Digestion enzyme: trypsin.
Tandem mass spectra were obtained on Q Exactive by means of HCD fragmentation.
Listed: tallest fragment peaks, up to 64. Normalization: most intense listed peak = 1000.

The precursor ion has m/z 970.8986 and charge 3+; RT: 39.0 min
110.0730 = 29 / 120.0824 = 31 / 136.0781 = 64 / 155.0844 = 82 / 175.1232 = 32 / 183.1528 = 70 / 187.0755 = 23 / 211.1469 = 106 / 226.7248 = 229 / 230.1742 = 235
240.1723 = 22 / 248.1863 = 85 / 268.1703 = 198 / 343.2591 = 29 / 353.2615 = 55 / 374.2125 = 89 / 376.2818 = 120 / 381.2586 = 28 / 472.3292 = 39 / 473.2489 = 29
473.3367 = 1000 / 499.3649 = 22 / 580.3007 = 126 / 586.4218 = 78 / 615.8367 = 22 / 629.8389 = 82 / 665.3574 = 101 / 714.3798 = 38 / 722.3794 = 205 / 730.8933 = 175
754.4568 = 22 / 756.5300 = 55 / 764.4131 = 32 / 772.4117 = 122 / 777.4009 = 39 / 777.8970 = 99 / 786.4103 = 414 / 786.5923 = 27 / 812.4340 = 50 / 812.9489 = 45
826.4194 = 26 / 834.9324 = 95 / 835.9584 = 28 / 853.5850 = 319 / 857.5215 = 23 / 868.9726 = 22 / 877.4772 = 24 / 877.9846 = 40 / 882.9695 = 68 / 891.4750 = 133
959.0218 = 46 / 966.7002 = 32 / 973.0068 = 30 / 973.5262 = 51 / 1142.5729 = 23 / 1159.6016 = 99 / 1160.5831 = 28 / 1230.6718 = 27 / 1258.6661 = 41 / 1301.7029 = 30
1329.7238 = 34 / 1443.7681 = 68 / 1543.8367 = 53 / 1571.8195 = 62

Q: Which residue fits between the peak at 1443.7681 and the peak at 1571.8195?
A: For a gap of 128.0514, the match is glutamine (Q), with residue mass 128.0586.

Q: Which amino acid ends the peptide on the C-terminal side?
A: K, lysine.

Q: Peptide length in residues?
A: The peptide is 22 residues long.

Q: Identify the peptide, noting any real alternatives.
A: (tmt)-LREESEGEVANQPLYLPGLIPK(tmt) 99%

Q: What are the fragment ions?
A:
136.0781 Y immonium
155.0844 int(PG)
183.1528 int(PL-CO)
187.0755 int(EG)
211.1469 int(PL)
230.1742 tag ion
268.1703 int(LPG)
343.2591 b1
374.2125 int(PLY)
376.2818 y1
381.2586 int(LPGL)
473.3367 y2
499.3649 b2
580.3007 b8²⁺
586.4218 y3
629.8389 b9²⁺
665.3574 b10²⁺
722.3794 b11²⁺
756.5300 y5
777.4009 b12-H2O²⁺
777.8970 b12-NH3²⁺
786.4103 b12²⁺
826.4194 b13-NH3²⁺
834.9324 b13²⁺
853.5850 y6
882.9695 b14-NH3²⁺
891.4750 b14²⁺
973.0068 b15²⁺
973.5262 b6
1142.5729 b8-NH3
1159.6016 b8
1230.6718 a9
1258.6661 b9
1301.7029 a10
1329.7238 b10
1443.7681 b11
1543.8367 a12
1571.8195 b12